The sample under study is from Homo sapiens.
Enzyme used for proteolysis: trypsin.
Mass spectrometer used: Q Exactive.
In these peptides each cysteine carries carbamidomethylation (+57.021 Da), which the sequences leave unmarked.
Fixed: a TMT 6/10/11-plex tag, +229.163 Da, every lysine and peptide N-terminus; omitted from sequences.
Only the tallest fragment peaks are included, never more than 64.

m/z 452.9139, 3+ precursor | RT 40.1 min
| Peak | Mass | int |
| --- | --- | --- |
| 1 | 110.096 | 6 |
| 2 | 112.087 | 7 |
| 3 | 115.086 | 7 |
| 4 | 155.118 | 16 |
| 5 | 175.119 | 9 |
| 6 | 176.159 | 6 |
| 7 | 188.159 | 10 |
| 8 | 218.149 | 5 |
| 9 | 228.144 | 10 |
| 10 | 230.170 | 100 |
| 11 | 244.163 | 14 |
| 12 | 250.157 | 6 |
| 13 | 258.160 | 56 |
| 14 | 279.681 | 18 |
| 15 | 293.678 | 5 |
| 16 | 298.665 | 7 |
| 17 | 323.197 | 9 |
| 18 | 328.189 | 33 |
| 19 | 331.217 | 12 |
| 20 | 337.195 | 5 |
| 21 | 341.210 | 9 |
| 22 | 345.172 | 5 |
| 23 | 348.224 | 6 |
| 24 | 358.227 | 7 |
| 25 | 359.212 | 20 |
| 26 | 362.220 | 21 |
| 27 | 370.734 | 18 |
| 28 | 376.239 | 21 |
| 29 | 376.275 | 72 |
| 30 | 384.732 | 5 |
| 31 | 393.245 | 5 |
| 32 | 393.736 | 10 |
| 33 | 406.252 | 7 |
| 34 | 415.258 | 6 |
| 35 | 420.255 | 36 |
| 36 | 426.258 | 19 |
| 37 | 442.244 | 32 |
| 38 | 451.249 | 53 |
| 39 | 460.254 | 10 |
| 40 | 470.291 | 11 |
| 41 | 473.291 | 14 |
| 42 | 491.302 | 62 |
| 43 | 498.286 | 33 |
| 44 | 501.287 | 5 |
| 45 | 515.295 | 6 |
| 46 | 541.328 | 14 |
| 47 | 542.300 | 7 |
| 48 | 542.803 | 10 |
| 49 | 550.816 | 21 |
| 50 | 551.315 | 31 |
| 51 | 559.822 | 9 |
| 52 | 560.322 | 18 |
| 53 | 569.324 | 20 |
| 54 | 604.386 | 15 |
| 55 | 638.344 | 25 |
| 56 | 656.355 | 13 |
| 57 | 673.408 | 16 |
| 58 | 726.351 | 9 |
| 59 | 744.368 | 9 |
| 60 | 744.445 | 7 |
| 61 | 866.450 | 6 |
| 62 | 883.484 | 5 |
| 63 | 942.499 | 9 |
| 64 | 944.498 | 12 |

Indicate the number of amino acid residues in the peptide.
Peptide length = 7 residues.

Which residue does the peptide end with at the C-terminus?
K, lysine.

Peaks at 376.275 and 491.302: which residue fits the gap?
The residue matching the gap of 115.027 is aspartate (D), residue mass 115.027.

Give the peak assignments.
376.28 → y1
491.30 → y2
604.39 → y3
359.21 → b1
258.16 → b2++
293.68 → b3++
473.29 → y2-H2O
673.41 → y4-H3PO4
744.45 → y5-H3PO4
498.29 → b2-NH3
569.32 → b3-NH3
328.19 → b4-H3PO4++
384.73 → b5-H3PO4++
883.48 → b6-H3PO4
442.24 → b6-H3PO4++
331.22 → a1
420.26 → precursor-H3PO4+++
228.14 → internal-RA
112.09 → immonium R-NH3
230.17 → whole tag

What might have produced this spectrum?
ERAS[Phospho]LDK
Estimated confidence: confident, 99%
Runners-up: none